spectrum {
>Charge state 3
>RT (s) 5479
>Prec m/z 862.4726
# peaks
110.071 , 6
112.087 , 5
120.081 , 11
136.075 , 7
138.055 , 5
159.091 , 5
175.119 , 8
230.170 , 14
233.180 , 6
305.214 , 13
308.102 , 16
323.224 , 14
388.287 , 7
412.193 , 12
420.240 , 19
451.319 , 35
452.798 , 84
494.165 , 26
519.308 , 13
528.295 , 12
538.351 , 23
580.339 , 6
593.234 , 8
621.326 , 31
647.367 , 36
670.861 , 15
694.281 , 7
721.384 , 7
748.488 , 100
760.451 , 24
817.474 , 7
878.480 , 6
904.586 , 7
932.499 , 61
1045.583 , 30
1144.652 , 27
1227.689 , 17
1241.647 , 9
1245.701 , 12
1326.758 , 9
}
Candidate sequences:
1) (tmtpro)-DVQIGDIVTVGEC(triox)RPLSK(tmtpro), 0.90
PTMs: a TMTpro tag on the N-terminus, trioxidation on C13 and a TMTpro tag on K18
Bonds covered: 15 of 17
Protein's organism: Homo sapiens
Stretches of unproven order: G11-E12, P15-L16
Matched peaks: 748.488 -> y4, 452.798 -> y5 2+, 932.499 -> b6, 647.367 -> b3, 451.319 -> y1, 621.326 -> y8 2+, 1045.583 -> b7, 1144.652 -> b8, 494.165 -> int. GEC(triox)R, 760.451 -> b4, 538.351 -> y2, 420.240 -> b1, 1227.689 -> b9-H2O, 308.102 -> int. C(triox)R, 670.861 -> y9 2+, 519.308 -> b2, 305.214 -> tag ion, 528.295 -> y6 2+, 1245.701 -> b9, 1241.647 -> y8, 1326.758 -> b10-H2O, 817.474 -> b5, 721.384 -> y10 2+, 904.586 -> y5, 112.087 -> imm R-NH3

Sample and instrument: Source species: Homo sapiens. The digest was prepared with trypsin. Data were collected with HCD fragmentation on Orbitrap Exploris 480.